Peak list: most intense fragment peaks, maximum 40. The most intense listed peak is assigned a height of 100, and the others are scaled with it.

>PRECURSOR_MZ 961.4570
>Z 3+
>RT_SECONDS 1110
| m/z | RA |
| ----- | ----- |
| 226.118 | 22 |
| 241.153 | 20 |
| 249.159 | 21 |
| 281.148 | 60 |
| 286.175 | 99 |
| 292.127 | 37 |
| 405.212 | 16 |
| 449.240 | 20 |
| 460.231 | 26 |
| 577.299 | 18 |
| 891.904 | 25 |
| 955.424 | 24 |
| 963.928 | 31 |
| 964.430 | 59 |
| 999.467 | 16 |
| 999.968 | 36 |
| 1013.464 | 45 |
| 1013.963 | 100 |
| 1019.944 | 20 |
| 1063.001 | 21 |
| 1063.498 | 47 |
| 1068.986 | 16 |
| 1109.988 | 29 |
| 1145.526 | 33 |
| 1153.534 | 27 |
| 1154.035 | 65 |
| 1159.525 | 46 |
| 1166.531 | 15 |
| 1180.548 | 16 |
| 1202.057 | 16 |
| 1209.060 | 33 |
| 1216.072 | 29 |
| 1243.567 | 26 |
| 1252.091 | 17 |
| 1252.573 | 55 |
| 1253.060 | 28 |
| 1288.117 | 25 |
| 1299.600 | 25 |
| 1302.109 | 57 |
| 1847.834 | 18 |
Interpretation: TAIYQPQPHPQPAPYGHC(cam)VTDSGVVY
Match confidence: 60%
Alternative assignments: something unlisted (40%)
Neutral mass: 2881.349 Da
Explained peaks:
| m/z | ion |
|---|---|
| 281.148 | y2 |
| 1153.534 | y21²⁺ |
| 286.175 | b3 |
| 449.240 | b4 |
| 577.299 | b5 |
| 1252.091 | b23²⁺ |
| 1209.060 | y22-NH3²⁺ |
| 1013.464 | b18-H2O²⁺ |
| 1013.963 | b18-NH3²⁺ |
| 1063.001 | b19-H2O²⁺ |
| 1063.498 | b19-NH3²⁺ |
| 1243.567 | b23-NH3²⁺ |
| 405.212 | internal IYQ |
| 460.231 | internal PQPH |
| 1154.035 | y21²⁺ 13C |

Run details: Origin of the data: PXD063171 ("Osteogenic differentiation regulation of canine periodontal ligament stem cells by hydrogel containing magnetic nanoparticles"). Sample from Canis lupus lupus. Proteins extracted in urea/TEAB with protease inhibitor (EasyPep kit), reduced with TCEP, alkylated with iodoacetamide, digested 3 h, cleaned up, dried and resuspended in 0.1% formic acid; analysed on a Q Exactive. Conditions of this sample: material: periodontal ligament stem cells. Proteolytic enzyme: trypsin. Note that the instrument was Q Exactive.